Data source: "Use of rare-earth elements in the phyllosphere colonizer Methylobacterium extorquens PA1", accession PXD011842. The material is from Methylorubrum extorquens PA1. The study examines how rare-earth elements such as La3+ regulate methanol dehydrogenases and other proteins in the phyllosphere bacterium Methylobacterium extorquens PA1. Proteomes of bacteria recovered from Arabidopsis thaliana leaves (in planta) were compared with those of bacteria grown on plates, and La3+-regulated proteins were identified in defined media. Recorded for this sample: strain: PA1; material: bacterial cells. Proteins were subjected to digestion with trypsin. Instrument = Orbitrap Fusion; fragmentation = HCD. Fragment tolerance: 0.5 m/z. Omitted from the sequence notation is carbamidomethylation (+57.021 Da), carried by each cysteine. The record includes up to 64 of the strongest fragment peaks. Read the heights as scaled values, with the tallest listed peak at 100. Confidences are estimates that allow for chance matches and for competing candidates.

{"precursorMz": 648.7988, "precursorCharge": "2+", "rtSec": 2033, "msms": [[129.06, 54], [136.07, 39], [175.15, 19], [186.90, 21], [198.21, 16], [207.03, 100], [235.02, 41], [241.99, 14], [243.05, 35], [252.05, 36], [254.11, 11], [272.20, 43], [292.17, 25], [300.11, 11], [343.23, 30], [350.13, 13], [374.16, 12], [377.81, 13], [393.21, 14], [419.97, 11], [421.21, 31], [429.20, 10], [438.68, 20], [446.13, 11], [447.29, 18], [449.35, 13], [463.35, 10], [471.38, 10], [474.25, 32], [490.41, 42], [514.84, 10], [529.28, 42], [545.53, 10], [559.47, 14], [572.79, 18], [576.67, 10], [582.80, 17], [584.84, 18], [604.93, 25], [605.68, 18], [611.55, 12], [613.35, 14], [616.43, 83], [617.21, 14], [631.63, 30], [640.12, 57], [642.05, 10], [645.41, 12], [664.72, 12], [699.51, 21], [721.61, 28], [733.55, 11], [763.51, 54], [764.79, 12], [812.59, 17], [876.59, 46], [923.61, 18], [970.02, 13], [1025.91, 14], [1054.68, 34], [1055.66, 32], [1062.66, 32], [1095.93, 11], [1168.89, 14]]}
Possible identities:
1. AYGELM(+15.99)SDAAPR (99%)
Formula: C54H85N15O20S
Monoisotopic mass: 1295.5816 Da
Matched intensity: 46%
Backbone bonds with an ion: 10 of 11
Observed mass: 1295.583 Da
Order taken from the database: D8-A9
Peaks accounted for:
207.03	a2
616.43	y6
640.12	precursor-H2O++
763.51	y7
876.59	y8
272.20	y2
529.28	y5
235.02	b2
136.07	imm. Y
1062.66	y10
421.21	b4
343.23	y3
292.17	b3
438.68	y8++
175.15	y1
393.21	a4
613.35	y11++
254.11	y2-H2O